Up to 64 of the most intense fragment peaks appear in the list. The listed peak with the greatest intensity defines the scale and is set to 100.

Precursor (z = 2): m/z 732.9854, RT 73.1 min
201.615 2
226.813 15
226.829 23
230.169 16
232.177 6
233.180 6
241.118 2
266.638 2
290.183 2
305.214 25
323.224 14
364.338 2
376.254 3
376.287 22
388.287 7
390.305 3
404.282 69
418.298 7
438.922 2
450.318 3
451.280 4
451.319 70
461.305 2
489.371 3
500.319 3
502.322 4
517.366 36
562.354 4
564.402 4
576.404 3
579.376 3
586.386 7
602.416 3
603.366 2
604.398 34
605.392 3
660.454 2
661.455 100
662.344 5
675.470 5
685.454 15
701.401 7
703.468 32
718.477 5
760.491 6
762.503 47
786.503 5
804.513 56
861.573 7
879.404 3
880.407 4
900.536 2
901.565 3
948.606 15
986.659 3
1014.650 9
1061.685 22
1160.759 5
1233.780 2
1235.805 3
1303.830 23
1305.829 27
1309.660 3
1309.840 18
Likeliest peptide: (+304.21)-VLSVTPIK(+304.21) (0.99)
PTMs: a TMTpro tag on the N-terminus and a TMTpro tag on K8; Chemical formula: C56[13C]14H123N11[15N]4O17; Precursor mass error: -0.7 ppm; Explained intensity: 69%; Order not shown by the fragments: none
Peaks accounted for:
201.615 2 (n/a)
226.813 15 (n/a)
226.829 23 (n/a)
230.169 16 (n/a)
232.177 6 (n/a)
233.180 6 (n/a)
241.118 2 (n/a)
266.638 2 (n/a)
290.183 2 (n/a)
305.214 25 (tag ion)
323.224 14 (n/a)
364.338 2 (n/a)
376.254 3 (n/a)
376.287 22 (a1)
388.287 7 (n/a)
390.305 3 (n/a)
404.282 69 (b1)
418.298 7 (n/a)
438.922 2 (n/a)
450.318 3 (n/a)
451.280 4 (n/a)
451.319 70 (y1)
461.305 2 (n/a)
489.371 3 (a2)
500.319 3 (n/a)
502.322 4 (n/a)
517.366 36 (b2)
562.354 4 (n/a)
564.402 4 (y2)
576.404 3 (a3)
579.376 3 (n/a)
586.386 7 (b3-18)
602.416 3 (n/a)
603.366 2 (n/a)
604.398 34 (b3)
605.392 3 (n/a)
660.454 2 (n/a)
661.455 100 (y3)
662.344 5 (n/a)
675.470 5 (a4)
685.454 15 (b4-18)
701.401 7 (n/a)
703.468 32 (b4)
718.477 5 (n/a)
760.491 6 (n/a)
762.503 47 (y4)
786.503 5 (b5-18)
804.513 56 (b5)
861.573 7 (y5)
879.404 3 (n/a)
880.407 4 (n/a)
900.536 2 (n/a)
901.565 3 (b6)
948.606 15 (y6)
986.659 3 (a7)
1014.650 9 (b7)
1061.685 22 (y7)
1160.759 5 (n/a)
1233.780 2 (n/a)
1235.805 3 (n/a)
1303.830 23 (n/a)
1305.829 27 (n/a)
1309.660 3 (n/a)
1309.840 18 (n/a)

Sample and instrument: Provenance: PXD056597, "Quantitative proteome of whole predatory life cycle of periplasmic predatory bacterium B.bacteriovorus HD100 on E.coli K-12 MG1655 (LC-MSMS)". The biological material was derived from Bdellovibrio bacteriovorus HD100. Experimental condition: strain: HD100 and K-12 MG1655; material: cell pellet; genotype: wild type; medium: Ca/HEPES buffer. The digesting enzyme was trypsin. The instrument in this experiment was Orbitrap Fusion Lumos.